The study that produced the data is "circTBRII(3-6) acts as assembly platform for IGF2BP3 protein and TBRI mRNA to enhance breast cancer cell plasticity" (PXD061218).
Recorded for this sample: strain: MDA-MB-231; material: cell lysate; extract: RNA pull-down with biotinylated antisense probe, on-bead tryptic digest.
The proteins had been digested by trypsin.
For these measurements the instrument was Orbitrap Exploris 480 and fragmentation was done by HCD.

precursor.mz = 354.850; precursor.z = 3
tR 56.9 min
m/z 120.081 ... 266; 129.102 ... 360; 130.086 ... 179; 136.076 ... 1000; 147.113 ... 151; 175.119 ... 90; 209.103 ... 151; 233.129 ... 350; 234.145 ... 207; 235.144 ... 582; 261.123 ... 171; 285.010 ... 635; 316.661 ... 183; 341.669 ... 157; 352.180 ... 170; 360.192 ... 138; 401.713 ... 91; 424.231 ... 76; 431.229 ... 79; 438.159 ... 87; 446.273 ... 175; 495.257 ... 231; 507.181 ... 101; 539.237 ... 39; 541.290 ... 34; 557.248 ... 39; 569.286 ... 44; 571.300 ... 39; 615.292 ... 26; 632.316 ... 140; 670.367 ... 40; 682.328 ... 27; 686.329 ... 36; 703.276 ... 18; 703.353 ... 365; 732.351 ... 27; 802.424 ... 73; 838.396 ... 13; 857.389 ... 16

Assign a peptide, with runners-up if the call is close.
PYVAHNFSK 99%

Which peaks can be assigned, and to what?
| m/z | ion |
|---|---|
| 147.11 | y1 +K |
| 234.15 | y2 +S |
| 495.26 | y4 +NF |
| 632.32 | y5 +H |
| 316.66 | y5^2 |
| 703.35 | y6 +A |
| 352.18 | y6^2 |
| 802.42 | y7 +V |
| 401.71 | y7^2 |
| 261.12 | b2 +PY |
| 360.19 | b3 +V |
| 431.23 | b4 +A |
| 682.33 | b6 +HN |
| 341.67 | b6^2 |
| 129.10 | y1-H2O |
| 130.09 | y1-NH3 |
| 615.29 | y5-NH3 |
| 686.33 | y6-NH3 |
| 233.13 | a2 |
| 209.10 | internal AH |
| 120.08 | imm. F |
| 136.08 | imm. Y |

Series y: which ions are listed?
y1, y2, y4, y5, y6 and y7.

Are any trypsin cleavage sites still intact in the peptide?
None present.